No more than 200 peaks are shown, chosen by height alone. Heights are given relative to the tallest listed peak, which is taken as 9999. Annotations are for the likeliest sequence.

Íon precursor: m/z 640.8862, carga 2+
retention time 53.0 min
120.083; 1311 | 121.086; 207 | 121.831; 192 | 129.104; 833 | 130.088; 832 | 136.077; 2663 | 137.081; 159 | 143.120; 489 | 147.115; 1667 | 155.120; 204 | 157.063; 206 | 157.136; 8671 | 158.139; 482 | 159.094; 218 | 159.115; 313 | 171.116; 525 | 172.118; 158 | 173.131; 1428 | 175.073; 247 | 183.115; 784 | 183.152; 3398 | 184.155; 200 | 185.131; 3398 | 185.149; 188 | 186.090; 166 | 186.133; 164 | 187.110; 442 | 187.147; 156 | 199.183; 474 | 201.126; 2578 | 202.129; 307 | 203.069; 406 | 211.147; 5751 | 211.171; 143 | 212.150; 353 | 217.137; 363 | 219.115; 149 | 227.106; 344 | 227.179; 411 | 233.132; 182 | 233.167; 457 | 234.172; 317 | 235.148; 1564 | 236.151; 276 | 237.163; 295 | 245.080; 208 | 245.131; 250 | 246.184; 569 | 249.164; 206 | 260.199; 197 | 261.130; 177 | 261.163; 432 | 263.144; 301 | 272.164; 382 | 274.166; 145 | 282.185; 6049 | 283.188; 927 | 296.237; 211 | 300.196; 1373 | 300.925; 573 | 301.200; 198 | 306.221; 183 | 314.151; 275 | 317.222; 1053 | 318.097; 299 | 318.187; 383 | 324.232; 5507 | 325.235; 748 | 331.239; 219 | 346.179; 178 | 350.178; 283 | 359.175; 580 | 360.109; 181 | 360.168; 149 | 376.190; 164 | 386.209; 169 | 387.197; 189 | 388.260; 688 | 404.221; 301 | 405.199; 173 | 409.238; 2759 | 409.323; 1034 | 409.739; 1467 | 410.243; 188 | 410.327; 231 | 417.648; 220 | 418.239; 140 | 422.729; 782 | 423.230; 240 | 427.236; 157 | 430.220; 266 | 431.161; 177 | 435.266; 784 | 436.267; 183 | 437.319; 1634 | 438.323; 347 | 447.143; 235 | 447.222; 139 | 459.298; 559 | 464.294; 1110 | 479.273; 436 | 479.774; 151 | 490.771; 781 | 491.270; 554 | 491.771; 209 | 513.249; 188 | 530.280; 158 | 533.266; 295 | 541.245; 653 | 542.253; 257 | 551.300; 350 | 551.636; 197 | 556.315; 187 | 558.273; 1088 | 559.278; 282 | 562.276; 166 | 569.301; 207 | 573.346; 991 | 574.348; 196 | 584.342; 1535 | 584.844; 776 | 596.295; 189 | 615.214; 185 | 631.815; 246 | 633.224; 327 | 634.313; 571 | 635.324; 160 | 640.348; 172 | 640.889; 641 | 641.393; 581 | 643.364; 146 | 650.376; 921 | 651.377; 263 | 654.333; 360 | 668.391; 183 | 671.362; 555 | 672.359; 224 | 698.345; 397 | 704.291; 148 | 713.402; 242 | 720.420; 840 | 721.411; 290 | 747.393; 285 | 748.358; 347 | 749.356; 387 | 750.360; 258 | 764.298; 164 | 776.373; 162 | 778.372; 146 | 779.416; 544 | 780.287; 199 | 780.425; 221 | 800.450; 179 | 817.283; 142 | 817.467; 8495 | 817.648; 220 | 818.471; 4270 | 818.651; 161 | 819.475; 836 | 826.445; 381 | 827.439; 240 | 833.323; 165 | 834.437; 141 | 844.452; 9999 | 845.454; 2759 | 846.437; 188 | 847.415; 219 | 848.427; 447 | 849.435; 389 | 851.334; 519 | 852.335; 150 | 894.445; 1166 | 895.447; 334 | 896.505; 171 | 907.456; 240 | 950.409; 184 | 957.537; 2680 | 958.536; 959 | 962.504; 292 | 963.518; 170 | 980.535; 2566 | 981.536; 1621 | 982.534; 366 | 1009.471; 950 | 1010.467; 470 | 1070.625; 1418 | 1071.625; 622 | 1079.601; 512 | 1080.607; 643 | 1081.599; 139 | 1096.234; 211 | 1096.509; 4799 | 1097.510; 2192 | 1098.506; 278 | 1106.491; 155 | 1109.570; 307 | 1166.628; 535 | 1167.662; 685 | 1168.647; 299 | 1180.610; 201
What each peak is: y1-H2O (129.104); y1-NH3 (130.088); y1 (147.115); a2 (183.152); a2 M+1 (184.155); b2 (211.147); b2 M+1 (212.150); a3 (296.237); b3-H2O (306.221); b3 (324.232); b3 M+1 (325.235); y3-H2O (386.209); y3-NH3 (387.197); y3 (404.221); a4 (409.323); a4 M+1 (410.327); y7²⁺ (422.729); y7²⁺ M+1 (423.230); b4 (437.319); b4 M+1 (438.323); y8²⁺ (479.273); y8²⁺ M+1 (479.774); y4 (533.266); int(PLTEQ) (569.301); y10²⁺ (584.342); y10²⁺ M+1 (584.844); y5 (634.313); precursor²⁺ (640.889); precursor²⁺ M+1 (641.393); int(PLTEQE) (698.345); y6 (747.393); y7-H2O (826.445); y7 (844.452); y7 M+1 (845.454); y8 (957.537); y8 M+1 (958.536); y9 (1070.625); y9 M+1 (1071.625)
First choice: LPILPLTEQEK
Estimated probability: 0.99
Theoretical neutral mass: 1279.7388 Da
Precursor mass error: +14.9 ppm
Backbone bonds with an ion: 9 of 10
Protein match: 4-hydroxy-tetrahydrodipicolinate synthase (dapA, A0ABM9V1T7)
Precursor neutral mass: 1279.758 Da
Stretches of unproven order: Q9-E10

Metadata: Recorded for this sample: material: bacterial cells; medium: meat simulation medium; time: exponential growth phase. enzyme=trypsin. Tandem mass spectra were obtained on Q Exactive HF-X by means of HCD fragmentation.